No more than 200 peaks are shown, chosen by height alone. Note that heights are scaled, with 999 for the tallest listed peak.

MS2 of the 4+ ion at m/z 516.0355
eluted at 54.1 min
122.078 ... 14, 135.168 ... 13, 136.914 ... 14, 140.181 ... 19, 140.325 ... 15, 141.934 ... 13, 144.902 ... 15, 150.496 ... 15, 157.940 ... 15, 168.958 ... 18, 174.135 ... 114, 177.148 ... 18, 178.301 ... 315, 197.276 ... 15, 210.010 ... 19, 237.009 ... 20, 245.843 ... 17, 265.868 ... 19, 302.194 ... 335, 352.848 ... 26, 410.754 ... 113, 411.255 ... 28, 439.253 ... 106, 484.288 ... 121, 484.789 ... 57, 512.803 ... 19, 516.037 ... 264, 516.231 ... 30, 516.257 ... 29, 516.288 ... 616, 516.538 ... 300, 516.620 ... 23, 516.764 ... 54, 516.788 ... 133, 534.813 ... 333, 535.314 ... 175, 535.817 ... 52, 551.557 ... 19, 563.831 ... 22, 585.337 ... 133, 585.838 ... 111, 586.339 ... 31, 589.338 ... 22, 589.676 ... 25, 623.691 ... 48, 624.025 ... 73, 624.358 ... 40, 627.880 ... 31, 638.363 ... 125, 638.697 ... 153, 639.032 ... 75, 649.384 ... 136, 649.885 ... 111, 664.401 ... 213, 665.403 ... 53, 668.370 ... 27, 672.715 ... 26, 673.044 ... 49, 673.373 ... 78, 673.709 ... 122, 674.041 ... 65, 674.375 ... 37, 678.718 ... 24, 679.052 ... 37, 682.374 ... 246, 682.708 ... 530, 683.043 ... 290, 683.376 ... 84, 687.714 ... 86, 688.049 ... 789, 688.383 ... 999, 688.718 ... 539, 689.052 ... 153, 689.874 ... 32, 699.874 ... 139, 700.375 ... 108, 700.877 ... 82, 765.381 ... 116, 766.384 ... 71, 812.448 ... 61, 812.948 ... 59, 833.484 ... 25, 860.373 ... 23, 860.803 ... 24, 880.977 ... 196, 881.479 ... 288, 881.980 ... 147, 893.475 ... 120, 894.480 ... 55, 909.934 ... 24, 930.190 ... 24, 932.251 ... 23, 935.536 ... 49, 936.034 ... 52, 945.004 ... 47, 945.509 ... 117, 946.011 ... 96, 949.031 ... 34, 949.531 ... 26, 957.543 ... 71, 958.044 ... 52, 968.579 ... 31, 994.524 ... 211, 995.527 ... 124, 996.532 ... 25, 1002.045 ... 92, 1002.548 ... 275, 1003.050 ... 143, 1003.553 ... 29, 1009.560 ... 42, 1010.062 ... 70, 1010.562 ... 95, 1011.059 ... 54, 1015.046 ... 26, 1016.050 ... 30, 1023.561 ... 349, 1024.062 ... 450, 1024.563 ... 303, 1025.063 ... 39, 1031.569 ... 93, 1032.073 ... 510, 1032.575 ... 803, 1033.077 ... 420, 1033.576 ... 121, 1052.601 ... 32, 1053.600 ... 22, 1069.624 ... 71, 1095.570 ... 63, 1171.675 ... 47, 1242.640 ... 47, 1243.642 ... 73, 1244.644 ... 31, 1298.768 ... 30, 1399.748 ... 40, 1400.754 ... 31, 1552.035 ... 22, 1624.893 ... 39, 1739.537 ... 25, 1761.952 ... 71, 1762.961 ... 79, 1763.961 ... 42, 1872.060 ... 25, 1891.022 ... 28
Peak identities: 765.381 -> z6+, 893.475 -> z7+ +K, 994.524 -> z8+ +T, 1095.570 -> z9+ +T, 1242.640 -> z10+ +F, 699.874 -> z11++ +R, 812.448 -> z13++ +KP, 880.977 -> z14++ +H, 945.004 -> z15++ +Q, 174.135 -> c1+ +R, 302.194 -> c2+ +Q, 439.253 -> c3+ +H, 664.401 -> c5+ +KP, 410.754 -> c6++ +R, 484.288 -> c7++ +F, 534.813 -> c8++ +T, 585.337 -> c9++ +T, 649.384 -> c10++ +K, 589.338 -> c14+++, 638.363 -> c15+++ +F, 766.384 -> z6+H+, 894.480 -> z7+H+, 995.527 -> z8+H+, 1243.642 -> z10+H+, 1399.748 -> z11+H+, 1624.893 -> z13+H+, 1761.952 -> z14+H+, 516.037 -> prec++++, 687.714 -> prec+++, 411.255 -> c6++ isotope, 484.789 -> c7++ isotope, 516.288 -> prec++++ isotope, 516.538 -> prec++++ 2nd isotope, 516.788 -> prec++++ 3rd isotope, 535.314 -> c8++ isotope, 535.817 -> c8++ 2nd isotope, 585.838 -> c9++ isotope, 586.339 -> c9++ 2nd isotope, 589.676 -> c14+++ isotope, 638.697 -> c15+++ isotope, 639.032 -> c15+++ 2nd isotope, 649.885 -> c10++ isotope, 665.403 -> c5+ isotope, 700.375 -> z11++ isotope, 700.877 -> z11++ 2nd isotope, 812.948 -> z13++ isotope, 881.479 -> z14++ isotope, 881.980 -> z14++ 2nd isotope, 996.532 -> z8+H+ isotope, 1244.644 -> z10+H+ isotope, 1400.754 -> z11+H+ isotope, 1762.961 -> z14+H+ isotope, 1763.961 -> z14+H+ 2nd isotope
Best candidate: RQHKPRFTTKRPNTFF
Probability correct: 0.99
Next best: none close
Mods: none
Molecular formula: C94H145N31O22
Calculated mass: 2060.1180 Da
Precursor error: -2.5 ppm
Matched intensity: 39%
Bond coverage: 11 of 15

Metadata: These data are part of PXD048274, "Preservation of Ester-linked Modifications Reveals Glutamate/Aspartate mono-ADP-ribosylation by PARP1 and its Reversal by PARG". Material from Homo sapiens was analysed. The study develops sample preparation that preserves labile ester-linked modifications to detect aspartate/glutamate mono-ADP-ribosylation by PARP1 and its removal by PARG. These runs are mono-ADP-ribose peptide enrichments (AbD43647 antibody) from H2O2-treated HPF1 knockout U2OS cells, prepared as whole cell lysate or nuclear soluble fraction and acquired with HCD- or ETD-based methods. HPF1KO U2OS cells, 2 mM H2O2 10 min; whole cell or nuclear soluble lysate; acidic Arg-C Ultra digestion (pH 5, 3 h); anti-mono-ADPr peptide IP; Orbitrap Fusion Lumos with FAIMS, adenine-ion-triggered HCD or ETD fragmentation. Sample details: strain: U2OS; material: cells; genotype: HPF1 knockout; treatment: hydrogen peroxide; dose: 2 mM; time: 10 min; extract: nuclear soluble fraction, mono-ADP-ribose peptide enrichment. enzyme=trypsin. Mass spectrometer Orbitrap Fusion Lumos, fragmentation ETD.